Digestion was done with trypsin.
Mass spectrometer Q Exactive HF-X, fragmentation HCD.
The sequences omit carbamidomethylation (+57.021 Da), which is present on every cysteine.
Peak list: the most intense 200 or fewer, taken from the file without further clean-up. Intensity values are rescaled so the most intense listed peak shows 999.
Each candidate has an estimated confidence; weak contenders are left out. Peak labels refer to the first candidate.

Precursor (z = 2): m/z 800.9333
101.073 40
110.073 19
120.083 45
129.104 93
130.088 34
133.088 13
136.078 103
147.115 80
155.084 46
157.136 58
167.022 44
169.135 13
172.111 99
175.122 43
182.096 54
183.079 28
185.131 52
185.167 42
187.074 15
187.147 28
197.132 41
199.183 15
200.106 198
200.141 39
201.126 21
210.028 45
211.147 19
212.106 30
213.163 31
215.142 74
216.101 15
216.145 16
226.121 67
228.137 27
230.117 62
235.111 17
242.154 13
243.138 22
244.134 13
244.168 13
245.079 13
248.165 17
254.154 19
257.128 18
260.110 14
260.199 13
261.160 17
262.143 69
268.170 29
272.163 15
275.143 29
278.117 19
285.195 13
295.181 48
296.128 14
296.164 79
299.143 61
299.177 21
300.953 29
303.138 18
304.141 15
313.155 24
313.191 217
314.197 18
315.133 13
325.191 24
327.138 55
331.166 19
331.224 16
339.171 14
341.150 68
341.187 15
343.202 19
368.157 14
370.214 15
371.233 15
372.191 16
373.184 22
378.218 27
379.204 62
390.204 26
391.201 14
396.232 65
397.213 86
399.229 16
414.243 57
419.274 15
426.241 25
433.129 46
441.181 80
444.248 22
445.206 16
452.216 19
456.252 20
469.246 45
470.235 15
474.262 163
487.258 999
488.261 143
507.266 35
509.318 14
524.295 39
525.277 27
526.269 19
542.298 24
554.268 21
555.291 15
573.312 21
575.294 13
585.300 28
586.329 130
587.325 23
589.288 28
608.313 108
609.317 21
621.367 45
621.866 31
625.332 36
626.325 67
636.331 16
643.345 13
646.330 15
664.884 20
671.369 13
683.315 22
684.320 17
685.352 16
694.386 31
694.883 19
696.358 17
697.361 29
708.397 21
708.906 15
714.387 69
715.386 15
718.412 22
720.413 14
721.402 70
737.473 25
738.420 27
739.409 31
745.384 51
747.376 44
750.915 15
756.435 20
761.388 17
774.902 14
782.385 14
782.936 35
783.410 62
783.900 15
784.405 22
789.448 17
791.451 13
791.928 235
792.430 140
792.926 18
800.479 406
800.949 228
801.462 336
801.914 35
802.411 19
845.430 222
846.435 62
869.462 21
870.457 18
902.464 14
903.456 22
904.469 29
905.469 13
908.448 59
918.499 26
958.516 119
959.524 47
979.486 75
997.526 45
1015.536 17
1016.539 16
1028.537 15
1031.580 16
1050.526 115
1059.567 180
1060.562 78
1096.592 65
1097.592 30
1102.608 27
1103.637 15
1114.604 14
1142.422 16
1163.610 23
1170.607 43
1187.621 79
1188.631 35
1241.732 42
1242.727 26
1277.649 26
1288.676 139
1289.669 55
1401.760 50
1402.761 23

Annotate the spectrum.
a1 = 101.07, y1-18 = 129.10, y1-17 = 130.09, y1 = 147.12, int. AL-28 = 157.14, int. VP-28 = 169.14, a2 = 172.11, b2-18 = 182.10, b2-17 = 183.08, int. AL = 185.13, int. LT-28 = 187.15, int. VP = 197.13, b2 = 200.11, int. QV-28 = 200.14, int. TQ-18 = 212.11, int. LT = 215.14, int. LT 13C = 216.15, int. PQ = 226.12, int. QV = 228.14, int. TQ = 230.12, y2-18 = 244.13, int. MQ = 260.11, y2 = 262.14, a3 = 285.20, b3-18 = 295.18, b3-17 = 296.16, int. TQT-18 = 313.16, b3 = 313.19, b3 13C = 314.20, int. QVP = 325.19, int. TQT = 331.17, int. PQD = 341.15, int. LTQ = 343.20, y3-18 = 372.19, y3 = 390.20, b4-18 = 396.23, b4-17 = 397.21, b4 = 414.24, int. LTQT = 444.25, y4-18 = 469.25, y4-17 = 470.24, y4 = 487.26, y4 13C = 488.26, b5-18 = 524.30, b5-17 = 525.28, b5 = 542.30, y5 = 586.33, b6-17 = 626.33, y11-17^2 = 636.33, b6 = 643.35, y6-17 = 697.36, y6 = 714.39, y6 13C = 715.39, b7-18 = 738.42, b7-17 = 739.41, b7 = 756.44, p-18^2 = 791.93, p-18^2 13C = 792.43, p-18^2 13C2 = 792.93, y7 = 845.43, y7 13C = 846.44, b8-18 = 869.46, y8 = 958.52, y8 13C = 959.52, b9-18 = 997.53, b9 = 1015.54, b9 13C = 1016.54, y9 = 1059.57, y9 13C = 1060.56, b10-18 = 1096.59, b10-18 13C = 1097.59, b10 = 1114.60, y10-17 = 1170.61, y10 = 1187.62, y10 13C = 1188.63, y11 = 1288.68, y11 13C = 1289.67, y12 = 1401.76, y12 13C = 1402.76

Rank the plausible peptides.
QALTQTIMQVPQDK - 0.99